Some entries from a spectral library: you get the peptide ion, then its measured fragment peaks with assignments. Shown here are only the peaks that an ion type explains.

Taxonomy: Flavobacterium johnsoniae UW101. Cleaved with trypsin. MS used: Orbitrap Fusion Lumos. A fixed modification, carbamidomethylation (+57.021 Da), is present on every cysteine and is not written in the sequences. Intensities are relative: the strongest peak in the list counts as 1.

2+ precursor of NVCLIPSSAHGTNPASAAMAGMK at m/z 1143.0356
	186.122,0.254 = a2
	214.117,0.281 = b2
	246.126,0.181 = int CL-CO
	260.104,0.062 = int VC
	274.120,0.321 = int CL
	278.151,0.061 = y2
	283.138,0.398 = int NPA
	335.173,0.145 = y3
	357.119,0.051 = b3-NH3
	373.188,0.065 = int VCL
	374.147,1.000 = b3
	387.203,0.121 = int CLI
	406.210,0.189 = y4
	410.177,0.042 = int HGTN
	459.236,0.079 = a4
	470.203,0.051 = b4-NH3
	480.217,0.098 = int PSSAH
	487.231,0.403 = b4
	537.247,0.148 = y5
	600.316,0.081 = b5
	608.287,0.102 = y6
	672.308,0.063 = y14^2
	679.321,0.064 = y7
	766.354,0.093 = y8
	834.379,0.057 = y18-H2O^2
	843.386,0.246 = y18^2
	899.921,0.043 = y19^2
	934.442,0.407 = y10
	1048.481,0.137 = y11
	1149.525,0.256 = y12
	1206.552,0.338 = y13
	1343.609,0.183 = y14
	1414.647,0.050 = y15
	1501.681,0.048 = y16
	1588.709,0.076 = y17
	1667.746,0.087 = y18-H2O
	1685.757,0.685 = y18
	1798.850,0.065 = y19
Confidence: 0.99